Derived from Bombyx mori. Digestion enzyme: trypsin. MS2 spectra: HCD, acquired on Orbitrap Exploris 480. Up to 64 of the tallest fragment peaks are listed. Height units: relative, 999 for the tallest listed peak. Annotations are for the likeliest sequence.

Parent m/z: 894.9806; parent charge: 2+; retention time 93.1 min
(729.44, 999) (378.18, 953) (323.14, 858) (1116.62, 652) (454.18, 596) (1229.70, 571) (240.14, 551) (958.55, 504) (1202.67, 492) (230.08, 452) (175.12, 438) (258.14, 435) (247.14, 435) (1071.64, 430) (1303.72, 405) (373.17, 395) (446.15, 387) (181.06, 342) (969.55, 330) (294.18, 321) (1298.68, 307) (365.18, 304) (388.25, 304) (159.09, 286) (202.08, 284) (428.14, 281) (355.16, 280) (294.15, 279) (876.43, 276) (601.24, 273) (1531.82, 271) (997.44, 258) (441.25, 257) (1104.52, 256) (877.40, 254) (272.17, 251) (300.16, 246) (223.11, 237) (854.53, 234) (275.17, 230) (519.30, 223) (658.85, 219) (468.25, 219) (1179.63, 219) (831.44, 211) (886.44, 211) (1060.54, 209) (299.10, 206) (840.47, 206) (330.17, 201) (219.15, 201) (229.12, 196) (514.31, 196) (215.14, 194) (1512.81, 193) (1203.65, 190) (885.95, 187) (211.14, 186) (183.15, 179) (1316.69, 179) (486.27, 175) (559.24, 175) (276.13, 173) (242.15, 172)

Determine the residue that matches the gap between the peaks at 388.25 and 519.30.
Delta = 131.05; match: methionine (M) (residue mass 131.04).

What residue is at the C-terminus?
Lysine, K.

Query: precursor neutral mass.
In daltons, 1787.947, from (m/z − 1.00728) × 2.

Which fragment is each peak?
275.17 y2 | 388.25 y3 | 519.30 y4 | 729.44 y6 | 958.55 y8 | 1071.64 y9 | 1202.67 y10 | 1303.72 y11 | 1531.82 y13 | 258.14 b2 | 373.17 b3 | 486.27 b4 | 831.44 b7 | 1060.54 b9 | 840.47 y7-NH3 | 240.14 b2-H2O | 355.16 b3-H2O | 468.25 b4-H2O | 330.17 int. DLT

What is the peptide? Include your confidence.
1) EKDLTMLTQPLMLQK, probability 0.99

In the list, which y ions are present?
y2, y3, y4, y6, y8, y9, y10, y11 and y13.